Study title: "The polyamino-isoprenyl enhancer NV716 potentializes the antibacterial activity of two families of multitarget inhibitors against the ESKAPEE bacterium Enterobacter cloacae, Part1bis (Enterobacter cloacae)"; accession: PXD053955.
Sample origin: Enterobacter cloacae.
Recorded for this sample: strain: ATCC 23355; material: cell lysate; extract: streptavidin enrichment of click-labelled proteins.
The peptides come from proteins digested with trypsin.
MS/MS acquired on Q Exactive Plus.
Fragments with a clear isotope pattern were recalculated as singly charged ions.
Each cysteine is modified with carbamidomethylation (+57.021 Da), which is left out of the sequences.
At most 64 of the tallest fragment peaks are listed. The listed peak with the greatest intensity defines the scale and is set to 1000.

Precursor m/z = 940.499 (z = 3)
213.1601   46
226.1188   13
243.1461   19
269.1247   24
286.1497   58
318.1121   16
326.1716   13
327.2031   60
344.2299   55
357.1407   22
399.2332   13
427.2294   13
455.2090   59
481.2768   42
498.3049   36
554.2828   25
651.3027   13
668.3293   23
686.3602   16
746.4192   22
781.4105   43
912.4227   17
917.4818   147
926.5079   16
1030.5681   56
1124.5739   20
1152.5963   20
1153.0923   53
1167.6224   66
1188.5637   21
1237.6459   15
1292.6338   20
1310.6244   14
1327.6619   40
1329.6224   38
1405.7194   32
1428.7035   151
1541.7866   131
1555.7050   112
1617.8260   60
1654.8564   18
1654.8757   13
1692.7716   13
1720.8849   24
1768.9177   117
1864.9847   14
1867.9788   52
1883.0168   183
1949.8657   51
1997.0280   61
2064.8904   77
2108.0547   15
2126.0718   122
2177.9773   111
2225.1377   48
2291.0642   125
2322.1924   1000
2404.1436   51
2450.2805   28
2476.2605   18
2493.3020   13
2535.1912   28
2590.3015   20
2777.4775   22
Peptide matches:
  VLNK(carb)PVEEVNIITCHLGNGGSVSAIR - 0.90
PTMs: carbamylation on K4
Molecular formula: C120H203N37O39S
Monoisotopic mass: 2818.4760 Da
Intensity explained: 64%
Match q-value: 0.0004
Organism: Enterobacter cloacae
Precursor neutral mass: 2818.475 Da
Peak annotations:
746.4192	y8
917.4818	y10
1030.5681	y11
1167.6224	y12
1327.6619	y13
1428.7035	y14
1541.7866	y15
1654.8757	y16
1768.9177	y17
1867.9788	y18
1997.0280	y19
2126.0718	y20
2225.1377	y21
2322.1924	y22
2493.3020	y23
213.1601	b2
327.2031	b3
498.3049	b4
1310.6244	y13-NH3
2108.0547	y20-H2O
1152.5963	y22-H2O(2+)
1153.0923	y22-NH3(2+)
2476.2605	y23-NH3
2590.3015	y24-NH3
481.2768	b4-NH3
286.1497	internal NK(carb)
326.1716	internal PVE
399.2332	internal LNK(carb)
554.2828	internal PVEEV
668.3293	internal PVEEVN